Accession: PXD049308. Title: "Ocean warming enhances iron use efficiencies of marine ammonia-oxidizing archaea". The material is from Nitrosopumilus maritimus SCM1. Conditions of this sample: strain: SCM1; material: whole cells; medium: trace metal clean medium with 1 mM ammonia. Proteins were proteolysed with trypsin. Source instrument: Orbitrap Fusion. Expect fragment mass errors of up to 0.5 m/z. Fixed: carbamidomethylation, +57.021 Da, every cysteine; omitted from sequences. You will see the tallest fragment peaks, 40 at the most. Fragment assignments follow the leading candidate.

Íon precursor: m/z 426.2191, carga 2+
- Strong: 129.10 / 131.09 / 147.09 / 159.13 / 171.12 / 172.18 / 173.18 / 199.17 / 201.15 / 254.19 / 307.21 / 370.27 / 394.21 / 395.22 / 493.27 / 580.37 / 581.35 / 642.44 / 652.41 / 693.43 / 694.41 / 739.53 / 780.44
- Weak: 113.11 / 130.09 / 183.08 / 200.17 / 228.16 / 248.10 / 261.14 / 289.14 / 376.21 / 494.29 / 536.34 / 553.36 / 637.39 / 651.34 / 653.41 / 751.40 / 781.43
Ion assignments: 147.09 -> y1, 307.21 -> y2, 394.21 -> y3, 493.27 -> y4, 580.37 -> y5, 693.43 -> y6, 780.44 -> y7, 159.13 -> b2, 129.10 -> y1-H2O, 289.14 -> y2-H2O, 376.21 -> y3-H2O, 254.19 -> b3-H2O, 131.09 -> a2, 395.22 -> y3 iso1, 494.29 -> y4 iso1, 581.35 -> y5 iso1, 694.41 -> y6 iso1, 781.43 -> y7 iso1
Plausible peptides:
  ASLSVSCK: 0.99
Modified residues: only the fixed ones | Theoretical neutral mass: 850.4219 Da | Precursor mass error: +2.1 ppm | Intensity explained: 56% | Source protein: Large ribosomal subunit protein uL1 (rpl1, A9A579) | Protein's organism: Nitrosopumilus maritimus | Residues the ladder does not order: none